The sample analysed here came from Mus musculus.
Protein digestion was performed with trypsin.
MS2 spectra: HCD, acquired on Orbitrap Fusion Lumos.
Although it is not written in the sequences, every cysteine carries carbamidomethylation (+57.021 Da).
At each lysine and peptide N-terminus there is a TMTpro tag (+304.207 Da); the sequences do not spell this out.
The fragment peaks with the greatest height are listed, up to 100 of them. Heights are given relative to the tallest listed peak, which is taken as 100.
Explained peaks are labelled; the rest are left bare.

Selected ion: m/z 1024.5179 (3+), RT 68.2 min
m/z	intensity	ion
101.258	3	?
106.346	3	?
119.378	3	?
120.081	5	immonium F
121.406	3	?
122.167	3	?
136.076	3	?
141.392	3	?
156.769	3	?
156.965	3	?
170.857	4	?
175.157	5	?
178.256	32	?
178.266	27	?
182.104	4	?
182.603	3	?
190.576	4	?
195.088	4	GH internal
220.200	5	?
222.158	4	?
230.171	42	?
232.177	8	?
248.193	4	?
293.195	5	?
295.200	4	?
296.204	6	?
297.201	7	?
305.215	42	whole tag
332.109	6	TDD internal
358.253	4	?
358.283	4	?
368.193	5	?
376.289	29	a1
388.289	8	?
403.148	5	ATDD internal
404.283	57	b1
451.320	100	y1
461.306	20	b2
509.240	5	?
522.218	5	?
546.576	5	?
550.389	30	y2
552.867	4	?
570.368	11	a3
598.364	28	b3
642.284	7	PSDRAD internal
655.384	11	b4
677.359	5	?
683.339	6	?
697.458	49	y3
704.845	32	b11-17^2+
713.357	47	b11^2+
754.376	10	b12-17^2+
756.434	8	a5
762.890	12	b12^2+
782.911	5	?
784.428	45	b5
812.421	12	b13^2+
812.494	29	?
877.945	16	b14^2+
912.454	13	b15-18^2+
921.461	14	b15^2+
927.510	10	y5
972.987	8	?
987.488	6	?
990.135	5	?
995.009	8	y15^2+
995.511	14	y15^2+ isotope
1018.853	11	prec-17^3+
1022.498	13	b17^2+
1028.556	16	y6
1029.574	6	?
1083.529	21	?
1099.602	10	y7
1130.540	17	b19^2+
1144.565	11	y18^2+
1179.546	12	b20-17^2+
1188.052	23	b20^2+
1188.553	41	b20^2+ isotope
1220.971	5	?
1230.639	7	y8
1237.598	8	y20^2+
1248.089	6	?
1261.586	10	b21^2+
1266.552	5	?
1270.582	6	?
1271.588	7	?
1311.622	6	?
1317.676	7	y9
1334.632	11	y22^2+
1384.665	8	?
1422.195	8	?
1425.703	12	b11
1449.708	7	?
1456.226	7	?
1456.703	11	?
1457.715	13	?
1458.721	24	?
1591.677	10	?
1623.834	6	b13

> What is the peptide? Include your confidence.
#1 VGHGEPSDRADVVMSMATDDFVK: high

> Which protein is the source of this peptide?
Hydroxysteroid dehydrogenase-like protein 2 (Hsdl2, Q2TPA8), residues 428 to 450.

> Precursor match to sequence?
The calculated m/z is 1024.5189, so the error is -1.0 ppm.

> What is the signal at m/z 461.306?
m/z 461.306, ion b2, the first 2 residues (VG), charge 1+.